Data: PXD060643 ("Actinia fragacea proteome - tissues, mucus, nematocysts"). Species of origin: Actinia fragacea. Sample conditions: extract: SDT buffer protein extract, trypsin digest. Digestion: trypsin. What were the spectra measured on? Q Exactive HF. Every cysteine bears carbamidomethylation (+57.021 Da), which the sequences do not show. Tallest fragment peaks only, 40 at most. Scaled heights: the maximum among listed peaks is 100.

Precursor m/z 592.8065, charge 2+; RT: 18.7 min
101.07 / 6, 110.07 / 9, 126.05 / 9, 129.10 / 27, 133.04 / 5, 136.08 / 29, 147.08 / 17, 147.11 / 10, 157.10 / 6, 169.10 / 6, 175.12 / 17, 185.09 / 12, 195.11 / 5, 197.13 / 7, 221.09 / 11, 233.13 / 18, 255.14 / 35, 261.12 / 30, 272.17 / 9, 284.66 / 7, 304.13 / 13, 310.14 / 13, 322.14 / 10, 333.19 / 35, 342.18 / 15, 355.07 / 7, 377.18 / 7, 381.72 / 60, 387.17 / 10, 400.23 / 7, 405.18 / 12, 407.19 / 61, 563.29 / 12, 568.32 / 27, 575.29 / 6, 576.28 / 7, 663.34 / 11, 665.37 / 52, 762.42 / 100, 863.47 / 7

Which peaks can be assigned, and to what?
mz,ion
175.12,y1+ +R
400.23,y3+ +PQ
568.32,y5+ +PA
284.66,y5++
665.37,y6+ +P
333.19,y6++
762.42,y7+ +P
381.72,y7++
863.47,y8+ +T
221.09,b2+ +YG
322.14,b3+ +T
304.13,b3-H2O+
405.18,b4-H2O+
169.10,PA internal
195.11,PP internal
101.07,Imm-Q
136.08,Imm-Y

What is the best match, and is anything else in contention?
- YGTTPPPAPQR [0.98]

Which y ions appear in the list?
y1, y3, y5, y6, y7 and y8.

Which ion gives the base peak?
m/z 762.42 is assigned as y7+, that is, the last 7 residues (PPPAPQR), charge 1+.

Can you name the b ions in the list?
b2 and b3.